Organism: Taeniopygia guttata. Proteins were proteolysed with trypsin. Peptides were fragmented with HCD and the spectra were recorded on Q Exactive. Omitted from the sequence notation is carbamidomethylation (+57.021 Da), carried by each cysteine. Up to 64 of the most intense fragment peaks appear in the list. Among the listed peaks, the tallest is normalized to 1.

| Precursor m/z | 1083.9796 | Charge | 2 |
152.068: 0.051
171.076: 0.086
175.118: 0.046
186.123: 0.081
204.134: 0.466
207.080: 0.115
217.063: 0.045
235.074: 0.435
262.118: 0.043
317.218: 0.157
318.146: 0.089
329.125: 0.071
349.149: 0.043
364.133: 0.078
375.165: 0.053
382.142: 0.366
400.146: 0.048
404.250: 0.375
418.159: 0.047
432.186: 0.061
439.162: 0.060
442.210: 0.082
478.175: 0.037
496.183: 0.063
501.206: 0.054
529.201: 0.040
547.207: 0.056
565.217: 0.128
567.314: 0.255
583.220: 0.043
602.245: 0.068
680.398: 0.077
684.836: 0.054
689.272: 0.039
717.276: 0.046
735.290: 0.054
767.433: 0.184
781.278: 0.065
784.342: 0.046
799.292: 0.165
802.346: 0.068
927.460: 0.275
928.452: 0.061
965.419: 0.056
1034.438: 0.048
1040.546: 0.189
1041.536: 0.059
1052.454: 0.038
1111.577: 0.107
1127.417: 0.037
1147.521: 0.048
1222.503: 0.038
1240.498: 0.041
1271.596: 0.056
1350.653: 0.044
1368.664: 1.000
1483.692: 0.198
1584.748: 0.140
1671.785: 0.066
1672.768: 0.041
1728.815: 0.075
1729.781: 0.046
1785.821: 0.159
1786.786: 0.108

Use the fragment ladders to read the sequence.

Precursor m/z = 1083.9796, charge = 2+, neutral mass = 2165.945 Da.

Starting from water plus a proton (19.018), the y series reads from the C-terminus:
y2 204.134: +185.116 = perhaps G + K (order unknown)
y3 317.218: +113.084 = L/I
y4 404.250: +87.032 = S
y5 567.314: +163.064 = Y
y6 680.398: +113.084 = L/I
y7 767.433: +87.035 = S
y8 927.460: +160.027 = C(+57.02)
y9 1040.546: +113.086 = L/I
y10 1111.577: +71.031 = A
y12 1368.664: +257.087 = perhaps C(+57.02) + P, or E + Q (order unknown)
y13 1483.692: +115.028 = D
y14 1584.748: +101.056 = T
y15 1671.785: +87.037 = S
y 1785.821: +114.036 = perhaps N, or G + G
Whole peptide (MH+) minus the last y ion: 381.13 = a gap (residues unknown)

We read the b series from the N-terminus, starting from a proton (1.007):
b2 235.074: +234.067 = perhaps M(+15.99) + S (order unknown)
b3 382.142: +147.068 = F
b4 439.162: +57.020 = G
b5 496.183: +57.021 = G
b6 583.220: +87.037 = S
b8 799.292: +216.072 = perhaps D + T, or E + S (order unknown)
b 1127.417: +328.125 = a gap (residues unknown)
b 1240.498: +113.081 = L/I

So far the sequence reads [234.067]FGGSTD[257.087]ALCSLYSL[185.116], with masses in place of the unread parts. Leu and Ile weigh the same, so both are written L.

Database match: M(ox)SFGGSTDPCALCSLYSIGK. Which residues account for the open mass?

M(ox)S weighs 234.067, for the gap of 234.067.
PC(cam) weighs 257.083, for the gap of 257.087.
GK weighs 185.116, for the gap of 185.116.
Calculated mass 2165.943 Da; observed 2165.945 Da.

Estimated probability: 0.99
Assigned peaks: b2-CH4SO (171.076), y2-H2O (186.123), y2 (204.134), a2 (207.080), b2-H2O (217.063), b2 (235.074), int FGG (262.118), y3 (317.218), b3-CH4SO (318.146), int PCA (329.125), int SFGG (349.149), b3-H2O (364.133), b4-CH4SO (375.165), b3 (382.142), y4 (404.250), b5-CH4SO (432.186), b4 (439.162), int PCAL (442.210), b5-H2O (478.175), b5 (496.183), y5 (567.314), b6 (583.220), int PCALC (602.245), y6 (680.398), y12^2+ (684.836), int PCALCS (689.272), b8-CH4SO (735.290), y7 (767.433), b8-H2O (781.278), b8 (799.292), y8 (927.460), y9 (1040.546), y10 (1111.577), b11 (1127.417), b12 (1240.498), y12-H2O (1350.653), y12 (1368.664), y13 (1483.692), y14 (1584.748), y15 (1671.785), y17 (1785.821)